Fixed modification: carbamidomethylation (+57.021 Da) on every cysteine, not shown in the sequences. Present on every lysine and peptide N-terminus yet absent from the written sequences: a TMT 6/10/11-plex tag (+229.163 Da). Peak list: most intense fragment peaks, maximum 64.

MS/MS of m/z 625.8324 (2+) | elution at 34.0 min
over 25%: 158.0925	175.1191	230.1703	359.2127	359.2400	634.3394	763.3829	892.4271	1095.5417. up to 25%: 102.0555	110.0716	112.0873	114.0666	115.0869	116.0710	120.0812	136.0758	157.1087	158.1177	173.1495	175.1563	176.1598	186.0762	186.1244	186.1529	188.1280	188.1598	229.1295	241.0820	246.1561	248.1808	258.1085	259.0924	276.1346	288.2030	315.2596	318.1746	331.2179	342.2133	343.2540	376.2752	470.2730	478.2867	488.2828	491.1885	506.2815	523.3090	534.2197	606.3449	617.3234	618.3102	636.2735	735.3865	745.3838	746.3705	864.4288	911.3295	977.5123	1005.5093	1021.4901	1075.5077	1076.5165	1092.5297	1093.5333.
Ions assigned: 175.12 -> y1; 246.16 -> y2; 359.24 -> y3; 488.28 -> y4; 617.32 -> y5; 745.38 -> y6; 359.21 -> b1; 506.28 -> b2; 634.34 -> b3; 763.38 -> b4; 892.43 -> b5; 1005.51 -> b6; 157.11 -> y1-H2O; 158.09 -> y1-NH3; 229.13 -> y2-NH3; 342.21 -> y3-NH3; 470.27 -> y4-H2O; 331.22 -> a1; 478.29 -> a2; 606.34 -> a3; 735.39 -> a4; 864.43 -> a5; 977.51 -> a6; 241.08 -> int EE-H2O; 258.11 -> int QE; 259.09 -> int EE; 276.13 -> int FQ; 534.22 -> int FQEE; 102.06 -> E immonium; 112.09 -> R-NH3 immonium; 120.08 -> F immonium; 230.17 -> intact tag
Ranking: {"EFQEEIAR": "high"}
Modifications: only the fixed ones; Elemental formula: C52[13C]4H88N13[15N]O18; Precursor error: -0.2 ppm; Intensity explained: 69%; Cleavages seen: 7 of 7; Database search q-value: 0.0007; Measured neutral mass: 1249.650 Da; Order not shown by the fragments: none

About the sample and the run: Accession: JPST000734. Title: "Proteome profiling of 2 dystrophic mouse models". The sample derives from Mus musculus. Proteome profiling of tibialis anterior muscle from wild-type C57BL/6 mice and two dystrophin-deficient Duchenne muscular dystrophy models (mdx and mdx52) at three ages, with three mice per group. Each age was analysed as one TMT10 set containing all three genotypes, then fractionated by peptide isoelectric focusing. Recorded for this sample: strain: C57BL/6 background; material: tibialis anterior muscle; health: mixed: healthy and Duchenne muscular dystrophy models; time: 16 weeks of age; multiplexed genotypes: wild type, mdx, mdx52 (3 mice each); fraction: IEF fraction 29. enzyme=trypsin. The mass spectrometer used was Q Exactive, with HCD as the fragmentation method.